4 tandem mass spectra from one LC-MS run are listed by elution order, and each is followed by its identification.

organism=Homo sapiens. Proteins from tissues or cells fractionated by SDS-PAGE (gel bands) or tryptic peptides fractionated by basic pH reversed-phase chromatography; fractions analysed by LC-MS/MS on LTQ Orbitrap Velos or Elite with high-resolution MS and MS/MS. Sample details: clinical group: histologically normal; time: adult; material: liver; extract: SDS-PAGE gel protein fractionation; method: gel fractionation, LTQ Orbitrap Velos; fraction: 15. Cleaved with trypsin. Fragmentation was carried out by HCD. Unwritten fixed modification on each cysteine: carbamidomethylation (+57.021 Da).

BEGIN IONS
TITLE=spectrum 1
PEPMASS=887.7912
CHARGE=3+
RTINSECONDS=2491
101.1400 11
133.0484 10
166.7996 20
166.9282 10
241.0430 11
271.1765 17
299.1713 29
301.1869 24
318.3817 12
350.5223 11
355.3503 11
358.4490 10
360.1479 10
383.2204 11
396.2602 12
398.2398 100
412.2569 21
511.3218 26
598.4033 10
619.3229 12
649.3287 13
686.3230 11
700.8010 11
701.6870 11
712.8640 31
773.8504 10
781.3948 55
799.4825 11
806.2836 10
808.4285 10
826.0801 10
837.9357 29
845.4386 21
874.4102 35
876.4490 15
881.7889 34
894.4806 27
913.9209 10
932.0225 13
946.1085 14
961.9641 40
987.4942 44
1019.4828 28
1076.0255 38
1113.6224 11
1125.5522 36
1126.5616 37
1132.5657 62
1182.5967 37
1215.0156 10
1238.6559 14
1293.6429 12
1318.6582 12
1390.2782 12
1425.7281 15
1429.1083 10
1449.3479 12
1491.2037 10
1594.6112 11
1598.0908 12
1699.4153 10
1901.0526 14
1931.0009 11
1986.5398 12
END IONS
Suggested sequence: AGGLLVIDHRNYDHILSTGCAPPGK
Estimated confidence: 0.99
Modified residues: only the fixed ones
Chemical formula: C116H185N35O35S
Calculated mass: 2660.3493 Da
Protein match: Glycine N-methyltransferase (GNMT, Q14749)
Location: 169-193
Residues the ladder does not order: A1-G3, H9-D13, S17-T18, G19-A21, P23-K25
Ion assignments:
301.1869,y3
398.2398,y4
686.3230,y7
874.4102,y9
987.4942,y10
619.3229,y12^2+
961.9641,y17^2+
1019.4828,y18^2+
1076.0255,y19^2+
1125.5522,y20^2+
1238.6559,y22^2+
299.1713,b4
412.2569,b5
511.3218,b6
712.8640,b13^2+
781.3948,b14^2+
837.9357,b15^2+
894.4806,b16^2+
1132.5657,b21^2+
271.1765,a4
881.7889,precursor-18^3+

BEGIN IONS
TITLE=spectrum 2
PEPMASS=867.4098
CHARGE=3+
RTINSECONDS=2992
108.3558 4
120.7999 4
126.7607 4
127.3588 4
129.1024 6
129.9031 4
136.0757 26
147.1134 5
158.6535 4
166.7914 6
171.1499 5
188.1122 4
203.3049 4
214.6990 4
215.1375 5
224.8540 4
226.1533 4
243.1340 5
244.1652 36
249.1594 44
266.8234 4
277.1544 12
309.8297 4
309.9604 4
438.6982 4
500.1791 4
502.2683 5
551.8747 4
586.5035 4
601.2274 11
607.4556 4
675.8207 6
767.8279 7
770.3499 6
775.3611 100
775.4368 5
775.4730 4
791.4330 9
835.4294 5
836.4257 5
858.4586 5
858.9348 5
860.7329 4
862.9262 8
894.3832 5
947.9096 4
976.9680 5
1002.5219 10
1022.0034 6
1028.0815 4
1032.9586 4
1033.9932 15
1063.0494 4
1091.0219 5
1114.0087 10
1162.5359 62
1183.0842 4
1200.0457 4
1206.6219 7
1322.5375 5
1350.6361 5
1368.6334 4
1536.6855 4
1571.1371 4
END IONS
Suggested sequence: YIPCDLDFKGTQCPNPSSYIPK
Estimated confidence: 0.90
Modified residues: only the fixed ones
Chemical formula: C116H174N28O36S2
Calculated mass: 2599.2087 Da
Protein match: UDP-glucuronosyltransferase 1A4 (UGT1A4, P22310)
Location: 175-196
Residues the ladder does not order: Y1-I2, D5-C13, P14-N15, P16-I20
Ion assignments:
147.1134,y1
244.1652,y2
791.4330,y7
1002.5219,y9
1033.9932,y18^2+
1114.0087,y19^2+
775.3611,y20^3+
277.1544,b2
129.1024,y1-18
226.1533,y2-18
249.1594,a2
601.2274,int. PCDLD
136.0757,immonium Y

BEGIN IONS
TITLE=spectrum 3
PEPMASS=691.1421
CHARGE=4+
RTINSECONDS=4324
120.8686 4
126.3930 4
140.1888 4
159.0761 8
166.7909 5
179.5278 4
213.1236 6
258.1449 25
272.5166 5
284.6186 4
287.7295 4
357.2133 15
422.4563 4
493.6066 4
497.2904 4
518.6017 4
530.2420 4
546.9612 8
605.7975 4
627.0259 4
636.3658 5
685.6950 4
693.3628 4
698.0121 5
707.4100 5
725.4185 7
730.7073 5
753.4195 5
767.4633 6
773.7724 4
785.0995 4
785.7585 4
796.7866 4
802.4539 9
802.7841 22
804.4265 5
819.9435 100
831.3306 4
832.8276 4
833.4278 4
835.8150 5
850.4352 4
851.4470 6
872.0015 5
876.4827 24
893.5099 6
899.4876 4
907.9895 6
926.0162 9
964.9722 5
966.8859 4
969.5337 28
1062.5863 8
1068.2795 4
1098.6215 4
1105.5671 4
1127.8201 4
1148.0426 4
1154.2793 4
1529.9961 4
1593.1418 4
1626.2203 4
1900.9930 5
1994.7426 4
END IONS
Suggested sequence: SAVVPLASVSVIPYCLAQVLGQPHKK
Estimated confidence: 0.90
Modified residues: only the fixed ones
Chemical formula: C126H209N33O34S
Calculated mass: 2760.5360 Da
Protein match: Glucose-6-phosphatase catalytic subunit 1 (G6PC1, P35575)
Location: 330-355
Residues the ladder does not order: S1-A2, P5-A7, P13-K26
Ion assignments:
819.9435,y14^2+
546.9612,y14^3+
876.4827,y15^2+
926.0162,y16^2+
969.5337,y17^2+
1062.5863,y19^2+
802.4539,y22^3+
159.0761,b2
258.1449,b3
357.2133,b4
725.4185,b8
707.4100,b8-18
893.5099,b10-18
802.7841,y22^3+ isotope

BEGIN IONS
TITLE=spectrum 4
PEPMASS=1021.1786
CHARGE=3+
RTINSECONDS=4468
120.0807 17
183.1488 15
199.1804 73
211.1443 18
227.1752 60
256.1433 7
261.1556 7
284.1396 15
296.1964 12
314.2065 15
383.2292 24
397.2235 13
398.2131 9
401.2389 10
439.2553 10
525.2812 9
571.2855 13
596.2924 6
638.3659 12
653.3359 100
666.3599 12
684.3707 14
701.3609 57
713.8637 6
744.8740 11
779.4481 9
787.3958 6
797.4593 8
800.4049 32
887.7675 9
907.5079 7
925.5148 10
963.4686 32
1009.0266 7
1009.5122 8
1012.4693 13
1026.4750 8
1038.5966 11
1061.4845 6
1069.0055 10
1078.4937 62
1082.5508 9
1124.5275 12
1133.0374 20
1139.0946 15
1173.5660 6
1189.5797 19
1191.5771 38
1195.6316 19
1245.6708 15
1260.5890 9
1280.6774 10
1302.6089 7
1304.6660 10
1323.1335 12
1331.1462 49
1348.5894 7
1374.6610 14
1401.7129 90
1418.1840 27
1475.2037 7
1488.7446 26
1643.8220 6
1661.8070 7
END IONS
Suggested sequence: ILSSPWIQICNNFSPIIDYFPGTHNK
Estimated confidence: 0.99
Modified residues: only the fixed ones
Chemical formula: C142H209N35O39S
Calculated mass: 3060.5168 Da
Protein match: Cytochrome P450 2C9 (CYP2C9, P11712)
Location: 207-232
Residues the ladder does not order: P5-W6, C10-F13, P21-T23, N25-K26
Ion assignments:
261.1556,y2
398.2131,y3
653.3359,y6
800.4049,y7
963.4686,y8
1078.4937,y9
1191.5771,y10
596.2924,y10^2+
1304.6660,y11
1401.7129,y12
701.3609,y12^2+
1488.7446,y13
744.8740,y13^2+
1012.4693,y17^2+
1069.0055,y18^2+
1133.0374,y19^2+
1189.5797,y20^2+
1331.1462,y22^2+
1374.6610,y23^2+
1418.1840,y24^2+
227.1752,b2
314.2065,b3
401.2389,b4
684.3707,b6
797.4593,b7
925.5148,b8
1038.5966,b9
1173.5660,y10-18
1124.5275,y19-17^2+
296.1964,b3-18
383.2292,b4-18
666.3599,b6-18
779.4481,b7-18
907.5079,b8-18
199.1804,a2
183.1488,int. PI-28
211.1443,int. PI
256.1433,int. PW-28
284.1396,int. PW
397.2235,int. PWI
439.2553,int. PIID
525.2812,int. PWIQ
638.3659,int. PWIQI
120.0807,immonium F